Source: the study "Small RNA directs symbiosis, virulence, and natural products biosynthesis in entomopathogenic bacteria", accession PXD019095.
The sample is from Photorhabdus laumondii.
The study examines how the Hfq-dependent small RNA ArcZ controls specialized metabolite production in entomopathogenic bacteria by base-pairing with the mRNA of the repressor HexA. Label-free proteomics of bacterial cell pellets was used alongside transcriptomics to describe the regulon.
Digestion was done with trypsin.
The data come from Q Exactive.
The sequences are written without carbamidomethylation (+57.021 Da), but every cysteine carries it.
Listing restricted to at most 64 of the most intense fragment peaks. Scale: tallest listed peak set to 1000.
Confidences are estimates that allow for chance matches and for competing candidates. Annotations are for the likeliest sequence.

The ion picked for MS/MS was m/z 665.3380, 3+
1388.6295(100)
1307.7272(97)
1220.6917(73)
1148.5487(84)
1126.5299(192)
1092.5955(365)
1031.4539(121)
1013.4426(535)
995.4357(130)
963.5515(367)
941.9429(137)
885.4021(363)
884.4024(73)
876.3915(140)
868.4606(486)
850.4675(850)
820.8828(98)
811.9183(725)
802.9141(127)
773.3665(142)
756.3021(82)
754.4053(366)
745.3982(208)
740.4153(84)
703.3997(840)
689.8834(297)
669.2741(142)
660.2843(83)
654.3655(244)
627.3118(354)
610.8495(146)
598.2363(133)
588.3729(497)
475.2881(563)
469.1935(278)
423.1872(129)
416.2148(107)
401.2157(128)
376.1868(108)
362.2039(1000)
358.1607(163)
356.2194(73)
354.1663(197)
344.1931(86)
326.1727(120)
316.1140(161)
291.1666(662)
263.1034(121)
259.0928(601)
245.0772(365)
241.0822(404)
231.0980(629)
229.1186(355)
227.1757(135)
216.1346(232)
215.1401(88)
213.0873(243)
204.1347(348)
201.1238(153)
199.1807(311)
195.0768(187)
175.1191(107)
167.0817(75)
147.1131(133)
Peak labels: y1 (147.1131) | y2 (204.1347) | y3 (291.1666) | y4 (362.2039) | y5 (475.2881) | y6 (588.3729) | y7 (703.3997) | y8 (850.4675) | y9 (963.5515) | y10 (1092.5955) | y11 (1220.6917) | y11^2 (610.8495) | y12 (1307.7272) | y12^2 (654.3655) | y13^2 (689.8834) | y14^2 (754.4053) | y15^2 (811.9183) | y16^2 (868.4606) | b2 (259.0928) | b9 (1031.4539) | y4-H2O (344.1931) | y14-H2O^2 (745.3982) | y15-H2O^2 (802.9141) | b2-H2O (241.0822) | b3-H2O (354.1663) | b4-H2O (469.1935) | b5-H2O (598.2363) | b6-H2O (669.2741) | b7-H2O (756.3021) | b8-H2O (884.4024) | b9-H2O (1013.4426) | b10-H2O (1126.5299) | b12-H2O (1388.6295) | a2 (231.0980) | internal LI-CO (199.1807) | internal LD-CO (201.1238) | internal SK (216.1346) | internal LI (227.1757) | internal LD (229.1186) | internal DE (245.0772) | internal FD (263.1034) | internal DEA (316.1140) | internal ELD (358.1607) | internal LFD (376.1868) | internal EASK (416.2148)
Best candidate: EELDEASKELFDLIASGK, 0.99
Modifications: none; Matched intensity: 84%; Taxon: Photorhabdus laumondii